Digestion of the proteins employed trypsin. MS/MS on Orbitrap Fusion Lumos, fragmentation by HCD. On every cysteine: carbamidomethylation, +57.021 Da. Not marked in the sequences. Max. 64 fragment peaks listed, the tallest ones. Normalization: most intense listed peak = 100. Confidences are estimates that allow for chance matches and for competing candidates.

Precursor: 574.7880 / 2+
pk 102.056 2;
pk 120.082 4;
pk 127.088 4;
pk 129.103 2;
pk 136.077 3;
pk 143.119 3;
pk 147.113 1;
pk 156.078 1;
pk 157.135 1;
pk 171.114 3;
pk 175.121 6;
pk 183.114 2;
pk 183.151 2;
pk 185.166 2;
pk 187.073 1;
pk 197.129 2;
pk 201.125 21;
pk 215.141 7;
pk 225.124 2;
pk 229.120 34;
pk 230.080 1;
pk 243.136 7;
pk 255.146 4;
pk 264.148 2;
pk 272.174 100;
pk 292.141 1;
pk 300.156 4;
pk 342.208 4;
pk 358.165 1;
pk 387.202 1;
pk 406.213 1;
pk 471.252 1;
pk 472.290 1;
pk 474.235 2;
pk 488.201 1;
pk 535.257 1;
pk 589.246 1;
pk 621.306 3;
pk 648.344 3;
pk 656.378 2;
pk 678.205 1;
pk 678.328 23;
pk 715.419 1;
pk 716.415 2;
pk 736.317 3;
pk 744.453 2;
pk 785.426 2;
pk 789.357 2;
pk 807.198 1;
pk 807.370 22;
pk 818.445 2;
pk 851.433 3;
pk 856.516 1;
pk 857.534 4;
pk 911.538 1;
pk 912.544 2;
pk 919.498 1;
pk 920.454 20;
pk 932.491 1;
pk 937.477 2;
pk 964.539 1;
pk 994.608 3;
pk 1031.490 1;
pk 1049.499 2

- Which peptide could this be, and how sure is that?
  VEIEGFSDPR (0.99)

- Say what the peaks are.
    175.12 y1
  272.17 y2
  387.20 y3
  474.24 y4
  621.31 y5
  678.33 y6
  807.37 y7
  920.45 y8
  1049.50 y9
  229.12 b2
  342.21 b3
  471.25 b4
  255.15 y2-NH3
  789.36 y7-H2O
  1031.49 y9-H2O
  201.13 a2
  187.07 int(EG)
  215.14 int(EI-CO)
  225.12 int(EI-H2O)
  243.14 int(EI)
  300.16 int(IEG)
  102.06 immonium E
  120.08 immonium F

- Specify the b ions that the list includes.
  b2, b3 and b4.

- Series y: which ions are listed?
  y1, y2, y3, y4, y5, y6, y7, y8 and y9.

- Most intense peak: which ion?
  The peak at m/z 272.174 belongs to y2, i.e. the last 2 residues (PR), charge 1+.

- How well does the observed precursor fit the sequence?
  The expected m/z is 574.7828, making the error +9.1 ppm.